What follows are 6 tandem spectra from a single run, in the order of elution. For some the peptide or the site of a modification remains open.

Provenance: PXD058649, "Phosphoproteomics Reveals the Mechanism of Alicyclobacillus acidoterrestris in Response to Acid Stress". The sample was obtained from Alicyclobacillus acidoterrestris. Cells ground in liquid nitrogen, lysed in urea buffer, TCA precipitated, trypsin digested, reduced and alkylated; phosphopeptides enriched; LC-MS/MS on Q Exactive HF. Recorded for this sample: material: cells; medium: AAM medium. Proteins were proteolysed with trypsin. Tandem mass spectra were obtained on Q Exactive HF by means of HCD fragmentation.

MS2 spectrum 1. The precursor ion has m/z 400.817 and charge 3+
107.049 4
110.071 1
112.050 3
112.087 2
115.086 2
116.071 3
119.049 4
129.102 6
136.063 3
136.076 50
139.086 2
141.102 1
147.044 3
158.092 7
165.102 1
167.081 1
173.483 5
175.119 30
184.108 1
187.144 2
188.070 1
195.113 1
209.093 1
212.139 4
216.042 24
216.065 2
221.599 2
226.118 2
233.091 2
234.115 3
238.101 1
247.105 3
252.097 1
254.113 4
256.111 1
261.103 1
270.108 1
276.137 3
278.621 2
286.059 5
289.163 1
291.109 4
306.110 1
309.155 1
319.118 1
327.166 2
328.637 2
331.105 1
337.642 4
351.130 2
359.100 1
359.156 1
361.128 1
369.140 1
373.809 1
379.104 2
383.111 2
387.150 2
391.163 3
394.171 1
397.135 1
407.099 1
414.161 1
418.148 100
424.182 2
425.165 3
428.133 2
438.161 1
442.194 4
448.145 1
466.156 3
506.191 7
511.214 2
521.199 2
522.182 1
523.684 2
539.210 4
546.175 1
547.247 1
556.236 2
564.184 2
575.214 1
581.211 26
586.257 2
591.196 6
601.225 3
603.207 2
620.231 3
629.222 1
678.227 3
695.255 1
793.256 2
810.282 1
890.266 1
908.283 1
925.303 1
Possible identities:
  M[Oxidation]KDDNYY[Phospho]R [almost certain, 98%]
Fragment assignments:
- 175.119: y1
- 418.148: y2
- 581.211: y3
- 291.109: y3^2
- 695.255: y4
- 810.282: y5
- 925.303: y6
- 276.137: b2
- 391.163: b3
- 506.191: b4
- 620.231: b5
- 158.092: y1-17
- 564.184: y3-17
- 678.227: y4-17
- 793.256: y5-17
- 397.135: y5-17^2
- 908.283: y6-17
- 212.139: b2-64
- 327.166: b3-64
- 442.194: b4-64
- 556.236: b5-64
- 603.207: b5-17
- 359.156: int KDD
- 379.104: int YY[Phospho]-28
- 407.099: int YY[Phospho]
- 112.087: R-17 immonium
- 136.076: Y immonium
- 216.042: Y(ph) immonium

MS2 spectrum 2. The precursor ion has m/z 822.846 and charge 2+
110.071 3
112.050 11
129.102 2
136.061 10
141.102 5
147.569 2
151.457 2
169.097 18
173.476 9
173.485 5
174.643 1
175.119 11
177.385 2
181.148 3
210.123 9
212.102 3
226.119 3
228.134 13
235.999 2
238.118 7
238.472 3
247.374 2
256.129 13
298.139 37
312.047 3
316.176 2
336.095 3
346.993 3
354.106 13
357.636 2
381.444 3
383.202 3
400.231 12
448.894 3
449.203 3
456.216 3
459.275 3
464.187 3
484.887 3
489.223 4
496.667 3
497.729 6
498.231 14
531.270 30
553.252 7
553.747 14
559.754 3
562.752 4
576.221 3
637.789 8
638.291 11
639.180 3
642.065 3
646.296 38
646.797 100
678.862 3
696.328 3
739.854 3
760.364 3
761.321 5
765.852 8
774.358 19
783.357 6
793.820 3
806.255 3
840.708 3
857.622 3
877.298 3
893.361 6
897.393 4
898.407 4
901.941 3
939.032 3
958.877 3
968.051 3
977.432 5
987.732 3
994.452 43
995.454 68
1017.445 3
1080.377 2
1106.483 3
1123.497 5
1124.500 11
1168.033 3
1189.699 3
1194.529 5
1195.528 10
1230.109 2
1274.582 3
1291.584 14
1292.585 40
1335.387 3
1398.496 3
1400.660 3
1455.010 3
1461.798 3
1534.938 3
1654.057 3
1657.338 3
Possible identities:
  S[Phospho]SVPAEPNHDMPQR [highly likely, 85%]
  SS[Phospho]VPAEPNHDMPQR [less likely, 10%]
The doubt is over which residue is modified.
Fragment assignments, taking the likeliest candidate:
- 175.119: y1
- 400.231: y3
- 531.270: y4
- 646.296: y5
- 783.357: y6
- 897.393: y7
- 449.203: y7^2
- 994.452: y8
- 497.729: y8^2
- 1123.497: y9
- 1194.529: y10
- 1291.584: y11
- 354.106: b3
- 383.202: y3-17
- 977.432: y8-17
- 637.789: y11-17^2
- 256.129: b3-98
- 336.095: b3-18
- 298.139: int PAE
- 464.187: int PNHD
- 110.071: H immonium
- 638.291: y11-17^2 iso1

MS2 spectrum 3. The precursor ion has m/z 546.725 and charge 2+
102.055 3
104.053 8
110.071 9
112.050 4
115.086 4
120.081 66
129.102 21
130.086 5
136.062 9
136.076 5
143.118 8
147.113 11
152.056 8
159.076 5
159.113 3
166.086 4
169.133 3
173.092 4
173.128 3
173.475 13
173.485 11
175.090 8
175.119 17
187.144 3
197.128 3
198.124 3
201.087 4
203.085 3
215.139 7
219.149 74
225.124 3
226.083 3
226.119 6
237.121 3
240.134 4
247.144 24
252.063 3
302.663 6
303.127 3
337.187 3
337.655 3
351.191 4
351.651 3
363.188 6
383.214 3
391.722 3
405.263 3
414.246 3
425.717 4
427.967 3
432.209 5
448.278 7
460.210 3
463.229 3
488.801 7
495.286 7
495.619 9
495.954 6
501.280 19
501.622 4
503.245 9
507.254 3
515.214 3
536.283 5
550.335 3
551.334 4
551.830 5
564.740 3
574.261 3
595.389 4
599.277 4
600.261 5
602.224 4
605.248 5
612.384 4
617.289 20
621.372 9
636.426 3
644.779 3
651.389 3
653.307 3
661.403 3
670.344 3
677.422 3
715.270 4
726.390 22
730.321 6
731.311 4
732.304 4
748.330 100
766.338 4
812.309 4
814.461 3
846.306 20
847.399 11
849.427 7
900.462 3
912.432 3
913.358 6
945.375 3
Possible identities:
  FVMNAS[Phospho]SEK [highly likely, 95%]
Fragment assignments:
- 147.113: y1
- 363.188: y3
- 715.270: y6
- 846.306: y7
- 945.375: y8
- 247.144: b2
- 129.102: y1-18
- 130.086: y1-17
- 432.209: y4-98
- 503.245: y5-98
- 617.289: y6-98
- 748.330: y7-98
- 847.399: y8-98
- 219.149: a2
- 102.055: E immonium
- 104.053: M immonium
- 120.081: F immonium

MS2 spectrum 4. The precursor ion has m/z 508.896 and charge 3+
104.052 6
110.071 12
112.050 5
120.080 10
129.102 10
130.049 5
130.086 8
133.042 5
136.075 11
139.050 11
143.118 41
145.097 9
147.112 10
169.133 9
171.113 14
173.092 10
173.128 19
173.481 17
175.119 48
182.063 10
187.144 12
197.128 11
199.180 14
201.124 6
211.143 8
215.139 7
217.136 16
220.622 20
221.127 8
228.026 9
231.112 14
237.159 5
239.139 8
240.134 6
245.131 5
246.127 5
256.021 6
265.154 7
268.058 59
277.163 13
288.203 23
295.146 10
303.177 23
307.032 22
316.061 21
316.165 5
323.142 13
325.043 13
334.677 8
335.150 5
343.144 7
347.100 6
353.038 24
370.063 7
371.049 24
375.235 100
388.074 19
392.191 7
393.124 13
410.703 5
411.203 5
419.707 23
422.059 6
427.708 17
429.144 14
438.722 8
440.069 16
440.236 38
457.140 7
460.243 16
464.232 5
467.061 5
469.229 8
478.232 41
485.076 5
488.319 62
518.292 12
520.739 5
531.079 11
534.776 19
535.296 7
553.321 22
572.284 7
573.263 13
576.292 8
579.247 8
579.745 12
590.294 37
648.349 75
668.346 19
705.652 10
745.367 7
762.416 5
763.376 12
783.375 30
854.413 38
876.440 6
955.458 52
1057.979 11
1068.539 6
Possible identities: none found

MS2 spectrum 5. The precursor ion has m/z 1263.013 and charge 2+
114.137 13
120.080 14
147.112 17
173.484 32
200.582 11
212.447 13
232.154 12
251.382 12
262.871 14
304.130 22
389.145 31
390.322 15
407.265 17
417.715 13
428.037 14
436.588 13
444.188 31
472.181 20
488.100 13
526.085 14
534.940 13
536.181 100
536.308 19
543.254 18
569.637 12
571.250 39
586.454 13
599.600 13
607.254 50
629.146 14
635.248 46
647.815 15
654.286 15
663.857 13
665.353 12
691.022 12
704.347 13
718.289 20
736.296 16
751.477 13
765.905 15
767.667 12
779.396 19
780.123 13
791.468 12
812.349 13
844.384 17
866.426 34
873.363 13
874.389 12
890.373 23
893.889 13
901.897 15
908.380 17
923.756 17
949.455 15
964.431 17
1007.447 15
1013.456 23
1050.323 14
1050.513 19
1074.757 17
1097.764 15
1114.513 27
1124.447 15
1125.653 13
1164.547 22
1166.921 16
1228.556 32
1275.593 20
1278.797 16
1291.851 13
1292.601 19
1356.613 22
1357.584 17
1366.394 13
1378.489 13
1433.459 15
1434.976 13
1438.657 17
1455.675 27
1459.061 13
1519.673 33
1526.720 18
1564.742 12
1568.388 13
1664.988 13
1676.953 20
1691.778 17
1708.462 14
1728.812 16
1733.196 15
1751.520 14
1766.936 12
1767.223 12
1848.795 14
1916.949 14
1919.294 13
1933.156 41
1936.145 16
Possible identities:
  DS[Phospho]FGM[Oxidation]VTTAYQNTM[Oxidation]SNEEFLK [highly likely, 90%]
  DSFGM[Oxidation]VT[Phospho]TAYQNTM[Oxidation]SNEEFLK [less likely, 5%]
The doubt is over which residue is modified.
Fragment assignments, taking the likeliest candidate:
- 147.112: y1
- 407.265: y3
- 536.308: y4
- 665.353: y5
- 779.396: y6
- 866.426: y7
- 1013.456: y8
- 1114.513: y9
- 1228.556: y10
- 1356.613: y11
- 1519.673: y12
- 1691.778: y14
- 1050.513: y9-64
- 1164.547: y10-64
- 1455.675: y12-64
- 1526.720: y13-64
- 1728.812: y15-64
- 389.145: b4-98
- 536.181: b5-98
- 635.248: b6-98
- 736.296: b7-98
- 908.380: b9-98
- 120.080: F immonium

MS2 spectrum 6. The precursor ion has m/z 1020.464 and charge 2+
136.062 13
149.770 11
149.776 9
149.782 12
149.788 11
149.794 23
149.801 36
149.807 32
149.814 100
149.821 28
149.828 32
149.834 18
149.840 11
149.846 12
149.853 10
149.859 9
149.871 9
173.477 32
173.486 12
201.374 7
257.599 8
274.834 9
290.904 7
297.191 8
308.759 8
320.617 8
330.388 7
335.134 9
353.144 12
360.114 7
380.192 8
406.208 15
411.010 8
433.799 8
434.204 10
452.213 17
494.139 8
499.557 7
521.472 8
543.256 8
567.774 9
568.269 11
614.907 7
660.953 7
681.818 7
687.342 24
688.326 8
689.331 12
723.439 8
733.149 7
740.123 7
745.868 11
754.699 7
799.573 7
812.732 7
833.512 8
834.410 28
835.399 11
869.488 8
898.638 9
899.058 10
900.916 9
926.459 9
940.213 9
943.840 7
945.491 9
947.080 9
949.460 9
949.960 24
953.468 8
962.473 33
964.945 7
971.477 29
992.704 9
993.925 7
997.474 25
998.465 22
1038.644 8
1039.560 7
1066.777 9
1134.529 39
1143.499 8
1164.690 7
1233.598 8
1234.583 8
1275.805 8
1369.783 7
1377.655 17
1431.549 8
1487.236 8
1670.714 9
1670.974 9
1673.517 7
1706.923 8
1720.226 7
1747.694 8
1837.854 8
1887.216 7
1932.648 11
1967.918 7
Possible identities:
  [Gln->pyro-Glu]-QATS[Phospho]VLGSVHYFSPEQAR [highly likely, 90%]
  [Gln->pyro-Glu]-QAT[Phospho]SVLGSVHYFSPEQAR [less likely, 5%]
The doubt is over which residue is modified.
Fragment assignments, taking the likeliest candidate:
- 687.342: y6
- 834.410: y7
- 997.474: y8
- 1134.529: y9
- 567.774: y9^2
- 1233.598: y10
- 1377.655: y12
- 689.331: y12^2
- 745.868: y13^2
- 964.945: y17^2
- 353.144: b4-98
- 452.213: b5-98
- 971.477: prec-98^2